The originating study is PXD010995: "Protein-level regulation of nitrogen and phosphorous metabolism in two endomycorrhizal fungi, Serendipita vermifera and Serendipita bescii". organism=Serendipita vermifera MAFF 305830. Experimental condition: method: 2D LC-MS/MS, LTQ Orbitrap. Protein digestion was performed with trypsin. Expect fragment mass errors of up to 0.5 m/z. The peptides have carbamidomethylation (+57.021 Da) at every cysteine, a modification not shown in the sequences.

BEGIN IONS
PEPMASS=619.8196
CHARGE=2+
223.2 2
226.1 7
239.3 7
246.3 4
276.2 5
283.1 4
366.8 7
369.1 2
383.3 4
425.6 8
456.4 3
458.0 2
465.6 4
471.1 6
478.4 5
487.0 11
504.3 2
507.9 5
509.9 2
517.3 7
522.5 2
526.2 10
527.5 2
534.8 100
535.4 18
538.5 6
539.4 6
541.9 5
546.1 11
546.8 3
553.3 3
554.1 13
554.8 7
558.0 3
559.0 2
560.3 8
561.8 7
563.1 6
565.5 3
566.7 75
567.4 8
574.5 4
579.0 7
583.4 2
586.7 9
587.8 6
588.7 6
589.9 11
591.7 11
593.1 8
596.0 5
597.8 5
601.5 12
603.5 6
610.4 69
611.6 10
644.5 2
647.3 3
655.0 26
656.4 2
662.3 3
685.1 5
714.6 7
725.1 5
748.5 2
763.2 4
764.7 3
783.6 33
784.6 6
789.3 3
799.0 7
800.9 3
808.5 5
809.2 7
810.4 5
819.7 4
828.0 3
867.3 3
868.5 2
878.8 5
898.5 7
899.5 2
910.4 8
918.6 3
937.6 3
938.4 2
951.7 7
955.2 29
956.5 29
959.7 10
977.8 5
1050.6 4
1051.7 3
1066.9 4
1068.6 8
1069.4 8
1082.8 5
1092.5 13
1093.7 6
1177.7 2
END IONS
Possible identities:
  GIIGDKETYDK (near certain, 99%)
Calculated mass: 1237.6190 Da
Matched intensity: 37%
Protein match: Malate dehydrogenase (M408DRAFT_333473, A0A0C2W4H8)
Residues: 214-224
Order taken from the database: T8-D10
Ion assignments:
- y(9)++, 534.8
- p-H2O++, 610.4
- y(6), 783.6
- y(8), 955.2
- y(5), 655.0
- b(10), 1092.5
- y(10)++, 591.7
- y(4), 526.2
- y(9), 1068.6
- b(6)-NH3, 567.4
- y(7), 898.5
- y(6) isotope, 784.6
- b(5), 456.4
- y(7) isotope, 899.5